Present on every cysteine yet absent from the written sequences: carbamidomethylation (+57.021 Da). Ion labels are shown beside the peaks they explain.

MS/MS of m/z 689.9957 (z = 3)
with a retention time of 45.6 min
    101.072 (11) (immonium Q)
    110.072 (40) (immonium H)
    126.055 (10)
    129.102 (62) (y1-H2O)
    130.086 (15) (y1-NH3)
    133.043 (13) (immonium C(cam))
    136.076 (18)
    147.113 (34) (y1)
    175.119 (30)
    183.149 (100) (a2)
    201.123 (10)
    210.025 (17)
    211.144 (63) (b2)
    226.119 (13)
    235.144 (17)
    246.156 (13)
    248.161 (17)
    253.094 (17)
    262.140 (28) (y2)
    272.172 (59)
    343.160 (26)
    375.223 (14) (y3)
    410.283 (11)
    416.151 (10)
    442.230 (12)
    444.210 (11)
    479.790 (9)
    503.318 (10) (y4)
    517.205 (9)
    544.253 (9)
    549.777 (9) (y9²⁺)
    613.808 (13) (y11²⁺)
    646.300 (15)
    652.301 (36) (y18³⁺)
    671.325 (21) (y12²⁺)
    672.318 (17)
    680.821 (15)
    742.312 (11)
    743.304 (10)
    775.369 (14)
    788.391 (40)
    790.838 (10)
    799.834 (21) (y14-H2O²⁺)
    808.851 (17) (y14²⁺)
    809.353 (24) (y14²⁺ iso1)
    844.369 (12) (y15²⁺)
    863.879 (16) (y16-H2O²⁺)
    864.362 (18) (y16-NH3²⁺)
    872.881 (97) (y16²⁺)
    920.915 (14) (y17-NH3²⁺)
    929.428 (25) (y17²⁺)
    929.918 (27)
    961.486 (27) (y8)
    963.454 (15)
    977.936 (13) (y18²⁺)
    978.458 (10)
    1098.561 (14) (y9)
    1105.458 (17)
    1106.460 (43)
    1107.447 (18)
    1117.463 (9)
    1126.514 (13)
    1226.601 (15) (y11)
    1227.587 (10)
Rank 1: LPIGACDDGAHSQNEKIDK
Conf.: very strong
PTMs: only the fixed ones
Share of listed intensity explained: 56%
Cleavages seen: 13 of 18
From protein: Peptidase M20 dimerisation domain-containing protein (DPMN_000796, A0A9D4RS62)
Cleavage: one end was not made by the enzyme
Order not fixed by the main ion series: C6-D7, G9-A10, S12-E15

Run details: The biological material was derived from Dreissena rostriformis bugensis. Experimental condition: material: digestive gland. The peptides result from digestion with trypsin. The instrument used was Q Exactive HF-X.